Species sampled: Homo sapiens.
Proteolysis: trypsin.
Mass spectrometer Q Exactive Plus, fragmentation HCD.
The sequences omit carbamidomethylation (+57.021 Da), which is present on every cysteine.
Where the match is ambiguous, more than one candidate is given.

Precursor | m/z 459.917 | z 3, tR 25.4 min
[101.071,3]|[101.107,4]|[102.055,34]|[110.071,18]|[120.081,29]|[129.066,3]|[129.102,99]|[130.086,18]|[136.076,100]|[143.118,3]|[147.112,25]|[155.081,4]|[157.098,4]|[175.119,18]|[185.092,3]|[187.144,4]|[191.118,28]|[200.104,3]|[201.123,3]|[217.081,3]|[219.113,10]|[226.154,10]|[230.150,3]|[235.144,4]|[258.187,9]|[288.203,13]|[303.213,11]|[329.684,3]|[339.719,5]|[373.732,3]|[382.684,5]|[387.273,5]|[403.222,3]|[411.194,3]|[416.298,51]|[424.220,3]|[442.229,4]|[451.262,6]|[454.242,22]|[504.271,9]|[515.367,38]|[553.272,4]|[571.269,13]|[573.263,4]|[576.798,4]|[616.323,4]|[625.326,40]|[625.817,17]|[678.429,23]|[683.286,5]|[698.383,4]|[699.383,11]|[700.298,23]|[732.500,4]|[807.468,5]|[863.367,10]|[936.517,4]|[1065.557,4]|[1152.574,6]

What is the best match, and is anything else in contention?
KPSEEEYVIRK
Estimated probability: 99%
Alternative assignments: n/a

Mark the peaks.
- 147.112: y1
- 303.213: y2
- 416.298: y3
- 515.367: y4
- 258.187: y4(2+)
- 678.429: y5
- 339.719: y5(2+)
- 807.468: y6
- 936.517: y7
- 1065.557: y8
- 1152.574: y9
- 576.798: y9(2+)
- 625.326: y10(2+)
- 226.154: b2
- 157.098: b3(2+)
- 442.229: b4
- 571.269: b5
- 863.367: b7
- 616.323: b10(2+)
- 129.102: y1-18
- 130.086: y1-17
- 424.220: b4-18
- 683.286: b6-17
- 101.107: a1
- 454.242: prec-17(3+)
- 185.092: int(PS)
- 217.081: int(SE)
- 102.055: imm. E
- 136.076: imm. Y

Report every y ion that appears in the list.
y1, y2, y3, y4, y5, y6, y7, y8, y9 and y10.